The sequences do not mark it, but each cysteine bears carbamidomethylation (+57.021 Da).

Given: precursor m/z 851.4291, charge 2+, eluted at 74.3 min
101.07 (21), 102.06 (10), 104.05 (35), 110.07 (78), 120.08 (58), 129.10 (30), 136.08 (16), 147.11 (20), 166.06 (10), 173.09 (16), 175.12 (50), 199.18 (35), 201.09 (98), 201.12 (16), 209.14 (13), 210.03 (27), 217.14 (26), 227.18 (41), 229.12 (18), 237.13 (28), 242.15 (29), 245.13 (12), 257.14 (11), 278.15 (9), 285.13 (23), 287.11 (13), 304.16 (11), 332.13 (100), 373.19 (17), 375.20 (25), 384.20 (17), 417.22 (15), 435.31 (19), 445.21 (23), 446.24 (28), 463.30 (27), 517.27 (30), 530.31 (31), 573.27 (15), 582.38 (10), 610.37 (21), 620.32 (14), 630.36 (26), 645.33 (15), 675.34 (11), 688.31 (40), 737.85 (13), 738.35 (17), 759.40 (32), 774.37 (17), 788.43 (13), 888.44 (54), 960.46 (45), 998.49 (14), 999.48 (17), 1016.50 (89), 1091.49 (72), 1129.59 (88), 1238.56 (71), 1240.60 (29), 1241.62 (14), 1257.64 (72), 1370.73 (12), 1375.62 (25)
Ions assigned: [(332.13, "b_3"), (201.09, "b_2"), (1016.50, "y_9"), (1129.59, "y_10"), (1257.64, "y_11"), (888.44, "y_8"), (175.12, "y_1"), (104.05, "M immonium"), (759.40, "y_7"), (517.27, "y_5"), (242.15, "internal-IQ"), (446.24, "y_4"), (217.14, "internal-MI-CO"), (630.36, "y_6"), (375.20, "y_3"), (445.21, "b_4"), (101.07, "Q immonium"), (373.19, "internal-MIQ"), (999.48, "y_9-NH3"), (173.09, "a_2"), (573.27, "b_5"), (417.22, "a_4"), (620.32, "y_11-H2O++"), (998.49, "y_9-H2O"), (1370.73, "y_12"), (245.13, "internal-MI"), (304.16, "y_2"), (102.06, "E immonium")]
Peptide candidates: {"AEMIQLQEELAAAER": "very strong"}
Modifications: none | Molecular formula: C71H120N20O26S | Precursor mass error: +1.9 ppm | Intensity explained: 51% | Backbone bonds with an ion: 13 of 14 | Measured neutral mass: 1700.844 Da | Order not fixed by the main ion series: A1-E2

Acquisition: Sample source (organism): Homo sapiens. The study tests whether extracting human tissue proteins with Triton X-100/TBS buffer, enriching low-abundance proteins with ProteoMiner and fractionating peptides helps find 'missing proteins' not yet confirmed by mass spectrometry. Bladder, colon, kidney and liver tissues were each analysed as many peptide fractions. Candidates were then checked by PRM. Sample conditions: material: kidney tissue; method: LC-MS/MS, Q Exactive HF. Fragmentation = HCD.